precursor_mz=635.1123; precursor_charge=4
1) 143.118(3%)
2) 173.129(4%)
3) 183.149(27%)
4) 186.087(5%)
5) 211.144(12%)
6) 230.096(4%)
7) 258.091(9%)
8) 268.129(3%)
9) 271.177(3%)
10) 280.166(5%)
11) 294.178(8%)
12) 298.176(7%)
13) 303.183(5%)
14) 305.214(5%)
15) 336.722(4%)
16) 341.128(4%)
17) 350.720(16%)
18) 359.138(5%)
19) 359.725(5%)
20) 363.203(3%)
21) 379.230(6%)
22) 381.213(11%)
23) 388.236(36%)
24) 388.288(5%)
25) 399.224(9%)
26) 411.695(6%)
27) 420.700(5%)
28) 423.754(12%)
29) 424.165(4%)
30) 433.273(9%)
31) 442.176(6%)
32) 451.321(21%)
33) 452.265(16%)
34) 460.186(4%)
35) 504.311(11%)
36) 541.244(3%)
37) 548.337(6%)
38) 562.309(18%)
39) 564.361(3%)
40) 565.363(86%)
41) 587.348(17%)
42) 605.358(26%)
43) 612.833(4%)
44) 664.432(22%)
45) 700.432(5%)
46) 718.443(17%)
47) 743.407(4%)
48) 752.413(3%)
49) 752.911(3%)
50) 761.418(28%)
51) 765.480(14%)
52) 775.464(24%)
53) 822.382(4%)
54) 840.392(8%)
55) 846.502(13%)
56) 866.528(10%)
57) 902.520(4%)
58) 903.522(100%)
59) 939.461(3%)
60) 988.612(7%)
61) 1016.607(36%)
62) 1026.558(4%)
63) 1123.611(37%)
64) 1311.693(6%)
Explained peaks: 903.52: b7, 565.36: y2, 1123.61: y7, 1016.61: b8, 761.42: y11 2+, 183.15: int LP-CO, 605.36: b3, 775.46: b5, 664.43: y3, 451.32: y1, 562.31: y7 2+, 587.35: b3-H2O, 718.44: b4, 765.48: y4, 846.50: b6, 211.14: int LP, 504.31: b2, 866.53: y5, 258.09: int PC[Carbamidomethyl], 433.27: b1, 399.22: int PIST, 298.18: int PIS, 988.61: a8, 548.34: y2-NH3, 1311.69: y9, 700.43: b4-H2O, 305.21: whole tag, 280.17: int PIS-H2O, 359.14: int TPC[Carbamidomethyl], 186.09: int GAG, 230.10: int PC[Carbamidomethyl]-CO, 612.83: y8 2+, 1026.56: y6, 341.13: int TPC[Carbamidomethyl]-H2O, 460.19: int TPC[Carbamidomethyl]T, 752.91: y11-NH3 2+, 752.41: y11-H2O 2+
What it could be:
- [TMTpro]-QATLGAGLPISTPC[Carbamidomethyl]TTVNK[TMTpro], confident, 99%
Mods: a TMTpro tag on the N-terminus, carbamidomethylation on C14 and a TMTpro tag on K19
Calculated mass: 2536.4180 Da
Bond coverage: 17 of 18
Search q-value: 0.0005
Protein's organism: Mus musculus

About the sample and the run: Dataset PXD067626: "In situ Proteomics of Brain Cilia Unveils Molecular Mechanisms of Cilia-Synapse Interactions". Sample origin: Mus musculus. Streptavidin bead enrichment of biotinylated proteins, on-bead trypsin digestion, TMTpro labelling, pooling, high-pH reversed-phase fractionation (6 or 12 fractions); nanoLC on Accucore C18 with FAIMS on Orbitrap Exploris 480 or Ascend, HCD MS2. Recorded for this sample: extract: streptavidin-enriched biotinylated proteins; fraction: fraction 10. Proteins were digested with trypsin. Fragmentation mode: HCD.